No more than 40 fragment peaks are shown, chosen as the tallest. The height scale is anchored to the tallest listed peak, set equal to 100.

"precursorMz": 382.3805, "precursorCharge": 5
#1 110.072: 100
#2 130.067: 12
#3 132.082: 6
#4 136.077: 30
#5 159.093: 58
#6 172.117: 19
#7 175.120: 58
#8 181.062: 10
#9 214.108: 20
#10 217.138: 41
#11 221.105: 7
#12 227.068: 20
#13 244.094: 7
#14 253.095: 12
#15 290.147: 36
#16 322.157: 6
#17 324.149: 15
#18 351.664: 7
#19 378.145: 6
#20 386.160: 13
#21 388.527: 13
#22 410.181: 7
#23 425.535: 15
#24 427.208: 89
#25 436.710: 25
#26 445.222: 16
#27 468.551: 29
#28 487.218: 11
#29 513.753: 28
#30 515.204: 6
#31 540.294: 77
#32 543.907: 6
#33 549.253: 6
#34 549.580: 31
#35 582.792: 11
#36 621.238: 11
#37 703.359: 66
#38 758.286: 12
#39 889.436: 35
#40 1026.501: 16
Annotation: 110.072 -> imm(H) | 136.077 -> imm(Y) | 159.093 -> imm(W) | 175.120 -> y1 | 214.108 -> y3²⁺ | 217.138 -> a2 | 244.094 -> int. QD | 253.095 -> int. HD | 290.147 -> y2 | 324.149 -> int. HW | 388.527 -> y8³⁺ | 410.181 -> y3-NH3 | 427.208 -> y3 | 436.710 -> y6-NH3²⁺ | 445.222 -> y6²⁺ | 513.753 -> y7²⁺ | 540.294 -> y4 | 703.359 -> y5 | 889.436 -> y6 | 1026.501 -> y7
Possible peptides:
1) MLQDQEHHWYLHDR | 0.99
Modified residues: none
Calculated mass: 1906.8533 Da
Precursor mass error: +6.7 ppm
Explained intensity: 75%
Protein: Kallistatin (SERPINA4, P29622)
Position in protein: 246-259
Protein's organism: Homo sapiens

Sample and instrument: The sample analysed here came from Homo sapiens. The method of fragmentation was HCD.